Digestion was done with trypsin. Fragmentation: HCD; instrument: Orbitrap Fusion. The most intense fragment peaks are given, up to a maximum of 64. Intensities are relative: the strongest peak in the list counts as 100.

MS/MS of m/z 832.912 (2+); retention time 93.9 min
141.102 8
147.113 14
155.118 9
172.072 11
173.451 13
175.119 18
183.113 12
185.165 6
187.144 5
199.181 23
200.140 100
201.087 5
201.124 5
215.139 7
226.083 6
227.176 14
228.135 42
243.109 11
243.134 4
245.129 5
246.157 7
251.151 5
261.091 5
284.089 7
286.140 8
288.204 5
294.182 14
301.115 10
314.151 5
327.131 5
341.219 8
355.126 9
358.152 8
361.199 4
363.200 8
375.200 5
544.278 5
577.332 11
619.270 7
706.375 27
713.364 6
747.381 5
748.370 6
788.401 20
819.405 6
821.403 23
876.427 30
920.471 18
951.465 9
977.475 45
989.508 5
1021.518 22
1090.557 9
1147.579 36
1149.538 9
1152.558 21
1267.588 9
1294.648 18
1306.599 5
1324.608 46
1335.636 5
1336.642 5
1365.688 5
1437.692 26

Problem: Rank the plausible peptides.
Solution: NIIGDMTVDETLTSR
How sure: firm
Alternatives: none

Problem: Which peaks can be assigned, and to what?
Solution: {"y1": 175.12, "int(TV-H2O)": 183.11, "int(TL-CO)": 187.14, "int(II-CO)": 199.18, "a2": 200.14, "int(TV)": 201.12, "int(TL)": 215.14, "int(II)": 227.18, "b2": 228.14, "int(IGD)": 286.14, "b3": 341.22, "y3": 363.20, "y5": 577.33, "y6": 706.38, "y7": 821.40, "y8": 920.47, "y9": 1021.52, "y10": 1152.56, "y11": 1267.59, "y12-H2O": 1306.60, "y12": 1324.61, "y13": 1437.69}

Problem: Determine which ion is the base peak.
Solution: For m/z 200.140, the assignment is a2: the first 2 residues (NI), charge 1+, minus CO.